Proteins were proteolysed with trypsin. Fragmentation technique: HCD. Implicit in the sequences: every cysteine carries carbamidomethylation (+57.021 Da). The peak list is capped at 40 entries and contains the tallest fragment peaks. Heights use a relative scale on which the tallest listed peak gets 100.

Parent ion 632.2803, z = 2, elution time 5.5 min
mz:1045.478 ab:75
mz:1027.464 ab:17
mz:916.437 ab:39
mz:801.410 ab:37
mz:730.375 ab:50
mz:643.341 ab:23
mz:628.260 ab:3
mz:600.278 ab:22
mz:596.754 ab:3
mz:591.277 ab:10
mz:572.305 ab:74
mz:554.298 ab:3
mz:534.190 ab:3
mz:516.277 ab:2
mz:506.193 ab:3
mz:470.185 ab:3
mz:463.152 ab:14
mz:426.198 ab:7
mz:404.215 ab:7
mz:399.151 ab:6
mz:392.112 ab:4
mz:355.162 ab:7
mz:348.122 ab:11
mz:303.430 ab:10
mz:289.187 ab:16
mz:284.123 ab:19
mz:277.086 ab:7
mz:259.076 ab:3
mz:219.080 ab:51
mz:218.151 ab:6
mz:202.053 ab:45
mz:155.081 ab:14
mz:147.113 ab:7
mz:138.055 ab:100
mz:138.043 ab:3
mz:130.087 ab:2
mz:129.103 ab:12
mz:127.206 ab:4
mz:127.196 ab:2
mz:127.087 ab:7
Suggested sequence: AM(+15.99)EDASAPADAAK
ID confidence: firm
Mods: oxidation on M2
Molecular formula: C50H82N14O22S
Calculated mass: 1262.5449 Da
Matched intensity: 74%
Backbone bonds with an ion: 10 of 12
Precursor neutral mass: 1262.546 Da
Explained peaks: 129.103 [y1-H2O], 130.087 [y1-NH3], 147.113 [y1], 155.081 [b2-CH4SO], 218.151 [y2], 219.080 [b2], 259.076 [internal-M(+15.99)E-H2O], 277.086 [internal-M(+15.99)E], 284.123 [b3-CH4SO], 289.187 [y3], 348.122 [b3], 355.162 [internal-APAD], 392.112 [internal-M(+15.99)ED], 399.151 [b4-CH4SO], 404.215 [y4], 426.198 [internal-PADAA], 463.152 [b4], 470.185 [b5-CH4SO], 506.193 [a5], 534.190 [b5], 554.298 [y6-H2O], 572.305 [y6], 600.278 [prec-CH4SO^2+], 628.260 [b7-CH4SO], 643.341 [y7], 730.375 [y8], 801.410 [y9], 916.437 [y10], 1027.464 [y11-H2O], 1045.478 [y11]